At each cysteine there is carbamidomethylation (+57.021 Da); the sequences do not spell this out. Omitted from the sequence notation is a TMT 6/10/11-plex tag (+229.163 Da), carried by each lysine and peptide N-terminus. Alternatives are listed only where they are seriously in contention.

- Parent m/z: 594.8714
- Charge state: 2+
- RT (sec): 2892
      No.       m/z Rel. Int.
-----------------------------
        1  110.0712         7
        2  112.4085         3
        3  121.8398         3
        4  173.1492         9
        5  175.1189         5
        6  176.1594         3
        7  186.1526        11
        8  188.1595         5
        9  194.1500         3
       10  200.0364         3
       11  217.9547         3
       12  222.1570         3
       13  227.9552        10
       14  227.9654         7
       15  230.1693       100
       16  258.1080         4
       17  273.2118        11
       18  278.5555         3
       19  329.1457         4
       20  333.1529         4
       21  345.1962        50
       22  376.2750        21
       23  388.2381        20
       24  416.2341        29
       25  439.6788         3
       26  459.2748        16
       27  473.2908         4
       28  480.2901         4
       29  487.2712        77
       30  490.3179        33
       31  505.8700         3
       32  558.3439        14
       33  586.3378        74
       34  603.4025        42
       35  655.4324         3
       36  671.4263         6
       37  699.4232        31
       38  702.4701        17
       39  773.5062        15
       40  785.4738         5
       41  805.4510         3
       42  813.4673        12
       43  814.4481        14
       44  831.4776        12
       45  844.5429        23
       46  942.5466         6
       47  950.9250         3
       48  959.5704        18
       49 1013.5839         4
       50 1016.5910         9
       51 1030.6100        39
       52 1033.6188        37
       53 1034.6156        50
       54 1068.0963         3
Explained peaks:
230.1693,cleaved tag
345.1962,b1
376.2750,y1
388.2381,a2
416.2341,b2
459.2748,a3
473.2908,y2-NH3
487.2712,b3
490.3179,y2
558.3439,a4
586.3378,b4
603.4025,y3
671.4263,a5
699.4232,b5
702.4701,y4
773.5062,y5
785.4738,a6
813.4673,b6
844.5429,y6
Candidates, best first:
1) DAAVLNK: 0.99
Modified residues: only the fixed ones
Theoretical neutral mass: 1187.7280 Da
Precursor error: +0.2 ppm
Matched intensity: 66%
Cleavages seen: 6 of 6
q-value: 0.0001
Neutral mass: 1187.728 Da
Residues the ladder does not order: none

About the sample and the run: The sample comes from Drosophila melanogaster. Experimental condition: material: embryos; time: 18-24 h after egg laying; extract: anti-HA immunoprecipitation; mixed conditions: BRWD3-HA IP and Oregon-R control IP, 3 replicates each. The proteins underwent trypsin digestion. Measured on Orbitrap Fusion (HCD).